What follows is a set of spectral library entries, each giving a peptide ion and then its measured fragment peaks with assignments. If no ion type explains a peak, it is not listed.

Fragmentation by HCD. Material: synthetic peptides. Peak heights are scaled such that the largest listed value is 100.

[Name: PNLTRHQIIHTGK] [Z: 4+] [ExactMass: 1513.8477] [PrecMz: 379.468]
mass,rel_int (%),label
110.071,27,immonium H
129.102,19,y1-H2O
147.113,12,y1
204.134,12,y2
212.103,20,b2
221.624,9,y4^2+
305.181,37,y3
374.966,77,prec-H2O^4+
375.215,100,prec-NH3^4+
397.563,13,y10^3+
404.231,9,b10^3+
424.229,64,b7^2+
435.257,47,y11^3+
442.240,34,y4
456.920,11,b12^3+
467.269,32,y8^2+
473.272,71,y12^3+
480.772,46,b8^2+
537.314,20,b9^2+
555.324,17,y5
586.836,14,y10-H2O^2+
595.840,49,y10^2+
652.383,9,y11^2+
668.408,9,y6
Reliability: 0.99

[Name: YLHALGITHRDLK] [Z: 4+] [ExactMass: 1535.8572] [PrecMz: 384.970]
mass,rel_int (%),label
129.102,23,y1-H2O
136.076,58,immonium Y
147.113,13,y1
249.159,10,a2
251.149,18,internal LH
260.196,45,y2
376.214,8,y6-H2O^2+
380.715,31,prec-NH3^4+
380.966,20,prec-NH3^4+ isotope
414.212,14,b3
420.910,40,y11^3+
426.562,34,b11^3+
458.604,100,y12^3+
470.271,64,y8^2+
485.250,9,b4
510.240,14,internal THRD
526.815,13,y9^2+
562.332,29,y10^2+
655.358,9,b6
Reliability: 0.99

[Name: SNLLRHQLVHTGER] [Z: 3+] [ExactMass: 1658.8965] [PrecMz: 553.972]
mass,rel_int (%),label
175.118,12,y1
202.082,14,b2
300.148,26,y5^2+
349.682,8,y6^2+
425.238,34,b7^2+
462.230,22,y4
481.780,50,b8^2+
531.313,48,b9^2+
547.974,48,prec-H2O^3+
548.300,100,prec-NH3^3+
599.289,61,y5
599.843,15,b10^2+
616.832,11,y10^2+
673.377,29,y11^2+
698.356,26,y6
721.408,15,b6
729.917,31,y12^2+
811.440,14,y7
1061.617,16,b9
Reliability: 0.99

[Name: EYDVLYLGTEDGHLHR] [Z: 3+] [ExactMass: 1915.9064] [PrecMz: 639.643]
mass,rel_int (%),label
136.075,7,immonium Y
175.119,11,y1
187.107,6,internal DV-CO
215.102,4,internal DV
249.159,14,internal LY-CO
265.118,30,a2
275.102,13,b2-H2O
277.155,11,internal LY
293.113,5,b2
312.178,9,y2
328.187,7,internal DVL
390.129,27,b3-H2O
408.139,11,b3
425.263,4,y3
482.733,6,y8^2+
489.198,34,b4-H2O
502.236,7,y9-H2O^2+
507.207,4,b4
511.243,50,y9^2+
558.778,7,y10-H2O^2+
567.786,60,y10^2+
602.283,18,b5-H2O
619.340,12,y5
649.317,100,y11^2+
696.858,7,y12-H2O^2+
697.352,8,y12-NH3^2+
705.859,98,y12^2+
734.372,9,y6
755.391,16,y13^2+
804.401,5,y14-NH3^2+
812.909,27,y14^2+
813.409,32,y14^2+ isotope
863.411,5,y7
1021.481,22,y9
1134.571,7,y10
Reliability: 0.99

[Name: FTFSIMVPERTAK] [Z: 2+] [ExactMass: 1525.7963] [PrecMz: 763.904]
mass,rel_int (%),label
120.081,8,immonium F
129.102,4,y1-H2O
147.113,6,y1
221.128,6,a2
231.112,4,b2-H2O
249.123,11,b2
378.181,11,b3-H2O
431.228,7,internal SIMV
465.212,16,b4-H2O
475.298,5,y4
483.223,11,b4
566.311,8,y10^2+
568.311,6,a5
578.296,17,b5-H2O
596.305,6,b5
639.846,29,y11^2+
690.369,8,y12^2+
701.393,100,y6
709.336,8,b6-H2O
727.348,8,b6
754.899,18,prec-H2O^2+
800.461,36,y7
808.404,6,b7-H2O
826.414,6,b7
931.501,68,y8
1044.585,14,y9
1131.618,15,y10
1278.682,8,y11
1380.699,5,b12
Reliability: 0.99

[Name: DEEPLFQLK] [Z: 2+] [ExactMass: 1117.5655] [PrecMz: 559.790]
mass,rel_int (%),label
102.055,7,immonium E
120.081,14,immonium F
129.103,3,y1-H2O
147.113,8,y1
183.150,8,internal PL-CO
211.144,9,internal PL
217.082,77,a2
245.076,81,b2
260.196,9,y2
276.134,6,internal FQ
356.108,4,b3-H2O
358.213,4,internal PLF
370.246,5,y3-H2O
371.230,4,y3-NH3
373.235,22,y6^2+
374.118,9,b3
388.256,9,y3
486.269,16,internal PLFQ
535.325,21,y4
599.358,10,internal PLFQL
648.412,15,y5
728.440,3,y6-NH3
745.460,100,y6
856.498,12,y7-H2O
874.501,13,y7
Reliability: 0.99